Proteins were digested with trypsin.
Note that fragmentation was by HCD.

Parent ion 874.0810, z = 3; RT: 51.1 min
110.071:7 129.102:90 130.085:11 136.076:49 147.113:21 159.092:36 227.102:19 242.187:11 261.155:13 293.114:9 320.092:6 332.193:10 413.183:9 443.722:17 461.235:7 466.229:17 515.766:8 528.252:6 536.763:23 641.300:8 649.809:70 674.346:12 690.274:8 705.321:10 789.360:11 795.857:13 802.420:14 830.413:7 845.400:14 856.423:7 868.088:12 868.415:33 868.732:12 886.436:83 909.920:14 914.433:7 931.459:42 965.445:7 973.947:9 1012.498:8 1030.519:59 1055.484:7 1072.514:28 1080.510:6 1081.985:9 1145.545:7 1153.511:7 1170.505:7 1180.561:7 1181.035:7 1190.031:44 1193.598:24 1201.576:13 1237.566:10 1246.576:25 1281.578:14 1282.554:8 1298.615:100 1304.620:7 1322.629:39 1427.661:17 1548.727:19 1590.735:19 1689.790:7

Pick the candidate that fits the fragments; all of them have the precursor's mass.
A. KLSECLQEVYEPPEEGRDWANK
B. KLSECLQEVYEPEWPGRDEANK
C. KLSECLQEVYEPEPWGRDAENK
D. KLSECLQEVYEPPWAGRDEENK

Option B: KLSECLQEVYEPEWPGRDEANK. A count of matched b and y ions gives 27 for A, 34 for B, 31 for C and 26 for D.

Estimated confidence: 99%
Fragment annotation: 147.113 is y1 | 261.155 is y2 | 332.193 is y3 | 461.235 is y4 | 886.436 is y8 | 443.722 is y8^2 | 1072.514 is y9 | 536.763 is y9^2 | 1201.576 is y10 | 1298.615 is y11 | 649.809 is y11^2 | 1427.661 is y12 | 1590.735 is y13 | 795.857 is y13^2 | 1689.790 is y14 | 845.400 is y14^2 | 909.920 is y15^2 | 973.947 is y16^2 | 1081.985 is y18^2 | 1190.031 is y20^2 | 1246.576 is y21^2 | 242.187 is b2 | 674.346 is b6 | 802.420 is b7 | 931.459 is b8 | 466.229 is b8^2 | 1030.519 is b9 | 515.766 is b9^2 | 1193.598 is b10 | 1322.629 is b11 | 1548.727 is b13 | 1080.510 is b18^2 | 1180.561 is b20^2 | 1237.566 is b21^2 | 129.102 is y1-H2O | 130.085 is y1-NH3 | 1055.484 is y9-NH3 | 528.252 is y9-NH3^2 | 1281.578 is y11-NH3 | 641.300 is y11-NH3^2 | 705.321 is y12-H2O^2 | 965.445 is y16-NH3^2 | 1181.035 is y20-H2O^2 | 914.433 is b8-NH3 | 1304.620 is b11-H2O | 868.088 is p-H2O^3 | 868.415 is p-NH3^3 | 227.102 is EP internal | 293.114 is YE internal | 320.092 is SEC internal | 413.183 is PEW internal | 136.076 is Y immonium | 159.092 is W immonium